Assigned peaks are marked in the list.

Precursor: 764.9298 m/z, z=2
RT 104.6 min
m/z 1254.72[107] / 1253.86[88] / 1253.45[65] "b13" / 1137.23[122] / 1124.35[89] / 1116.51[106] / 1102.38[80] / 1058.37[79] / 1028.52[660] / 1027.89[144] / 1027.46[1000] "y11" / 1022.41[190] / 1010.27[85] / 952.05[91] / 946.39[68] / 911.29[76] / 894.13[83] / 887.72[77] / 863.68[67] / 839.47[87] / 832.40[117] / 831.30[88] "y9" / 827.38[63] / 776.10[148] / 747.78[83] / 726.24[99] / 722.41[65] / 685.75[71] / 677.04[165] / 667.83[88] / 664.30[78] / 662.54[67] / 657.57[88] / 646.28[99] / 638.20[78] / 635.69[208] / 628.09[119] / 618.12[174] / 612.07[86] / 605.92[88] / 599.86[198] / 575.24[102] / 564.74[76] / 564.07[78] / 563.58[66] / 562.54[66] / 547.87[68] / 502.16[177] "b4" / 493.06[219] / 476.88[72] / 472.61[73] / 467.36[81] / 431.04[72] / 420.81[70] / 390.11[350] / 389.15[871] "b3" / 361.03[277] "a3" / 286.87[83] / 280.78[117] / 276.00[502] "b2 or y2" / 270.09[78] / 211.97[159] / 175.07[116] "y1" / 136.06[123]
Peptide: M[Oxidation]QIIPVIISGGAGTR
Reliability: 90%
Modified residues: oxidation on M1
Calculated monoisotopic mass: 1527.8443 Da
Matched intensity: 32%
Cleavages seen: 5 of 14
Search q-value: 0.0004
Protein: mannose-1-phosphate guanylyltransferase (manC2, Q0K7P0)

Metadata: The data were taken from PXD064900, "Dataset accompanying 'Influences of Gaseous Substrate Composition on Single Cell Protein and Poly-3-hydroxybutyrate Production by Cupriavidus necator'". Sample: Cupriavidus necator H16. Digestion protease: trypsin. Measured on Orbitrap Fusion Lumos. Fragment tolerance: 0.5 m/z.